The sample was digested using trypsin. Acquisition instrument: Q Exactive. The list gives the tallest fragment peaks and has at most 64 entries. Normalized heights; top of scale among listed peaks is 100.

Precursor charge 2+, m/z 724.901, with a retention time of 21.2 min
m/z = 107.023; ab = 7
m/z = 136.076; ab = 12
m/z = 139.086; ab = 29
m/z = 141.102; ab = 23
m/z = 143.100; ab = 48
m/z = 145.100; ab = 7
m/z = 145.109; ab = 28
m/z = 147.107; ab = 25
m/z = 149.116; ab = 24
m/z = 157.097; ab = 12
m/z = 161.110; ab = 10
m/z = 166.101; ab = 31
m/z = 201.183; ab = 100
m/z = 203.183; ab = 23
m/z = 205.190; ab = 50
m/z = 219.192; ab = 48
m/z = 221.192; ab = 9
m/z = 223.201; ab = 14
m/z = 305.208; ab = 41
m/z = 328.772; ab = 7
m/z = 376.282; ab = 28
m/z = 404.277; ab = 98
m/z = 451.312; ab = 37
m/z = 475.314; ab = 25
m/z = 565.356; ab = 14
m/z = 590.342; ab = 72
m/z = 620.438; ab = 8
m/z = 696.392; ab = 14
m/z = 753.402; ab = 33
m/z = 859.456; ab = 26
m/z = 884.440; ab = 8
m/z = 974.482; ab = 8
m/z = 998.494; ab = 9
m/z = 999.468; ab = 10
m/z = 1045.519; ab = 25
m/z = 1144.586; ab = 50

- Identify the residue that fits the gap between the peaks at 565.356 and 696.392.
  The residue mass of methionine (M) is 131.040, which matches the gap of 131.036.

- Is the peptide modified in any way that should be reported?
  Yes, this peptide has an iTRAQ 8-plex tag on the N-terminus and an iTRAQ 8-plex tag on K7.

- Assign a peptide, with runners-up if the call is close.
  [+304.2054]-VADYMNK[+304.2054] (almost certain)

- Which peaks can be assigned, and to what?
  404.277 is b1, 590.342 is b3, 305.208 is whole tag, 451.312 is y1, 753.402 is b4, 376.282 is a1, 859.456 is y4, 1045.519 is y6, 475.314 is b2, 696.392 is y3, 565.356 is y2, 136.076 is imm. Y, 974.482 is y5, 884.440 is b5

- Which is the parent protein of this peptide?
  alpha-amylase (AMY, D4HNE8), residues 77 to 83; number of other genes with the same peptide: 1.

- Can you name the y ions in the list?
  y1, y2, y3, y4, y5 and y6.

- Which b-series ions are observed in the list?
  b1, b2, b3, b4 and b5.